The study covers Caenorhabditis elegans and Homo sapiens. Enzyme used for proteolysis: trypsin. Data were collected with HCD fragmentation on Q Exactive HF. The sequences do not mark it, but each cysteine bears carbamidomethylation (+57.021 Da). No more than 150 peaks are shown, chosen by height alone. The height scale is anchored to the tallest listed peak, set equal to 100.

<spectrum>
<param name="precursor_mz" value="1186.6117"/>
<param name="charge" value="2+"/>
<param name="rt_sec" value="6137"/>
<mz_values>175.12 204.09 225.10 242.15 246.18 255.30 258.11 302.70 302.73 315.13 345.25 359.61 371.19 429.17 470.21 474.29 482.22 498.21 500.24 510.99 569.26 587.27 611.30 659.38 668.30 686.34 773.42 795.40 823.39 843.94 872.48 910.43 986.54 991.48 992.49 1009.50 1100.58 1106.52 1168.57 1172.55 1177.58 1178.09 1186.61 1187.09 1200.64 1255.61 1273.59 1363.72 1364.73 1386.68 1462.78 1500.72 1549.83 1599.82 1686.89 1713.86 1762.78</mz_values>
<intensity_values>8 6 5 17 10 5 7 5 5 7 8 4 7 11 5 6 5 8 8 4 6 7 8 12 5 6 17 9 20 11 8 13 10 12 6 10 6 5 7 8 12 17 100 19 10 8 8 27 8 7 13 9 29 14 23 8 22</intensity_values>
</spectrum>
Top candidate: LQESEVHSVYTLNVNGQEVVK
Match probability: 0.99
PTMs: none
Calculated mass: 2371.2020 Da
Precursor mass error: +2.9 ppm
Bond coverage: 16 of 20
Protein: Vitellogenin-5 (vit-5, P06125)
Taxon: Caenorhabditis elegans
Neutral mass: 2371.209 Da
Fragment ions: int. HS 225.10; b2 242.15; y2 246.18; int. QE 258.11; int. GQE 315.13; y3 345.25; b3 371.19; int. NGQE 429.17; y4 474.29; b5-H2O 569.26; b5 587.27; y6 659.38; b6 686.34; y7 773.42; a7 795.40; b7 823.39; y15 2+ 843.94; y8 872.48; b8 910.43; y9 986.54; b9-H2O 991.48; b9 1009.50; b10 1172.55; p-H2O 2+ 1177.58; p-H2O 2+ isotope 1178.09; p 2+ 1186.61; y11 1200.64; b11-H2O 1255.61; b11 1273.59; y12 1363.72; y12 isotope 1364.73; b12 1386.68; y13 1462.78; b13 1500.72; y14 1549.83; b14 1599.82; y15 1686.89; b15 1713.86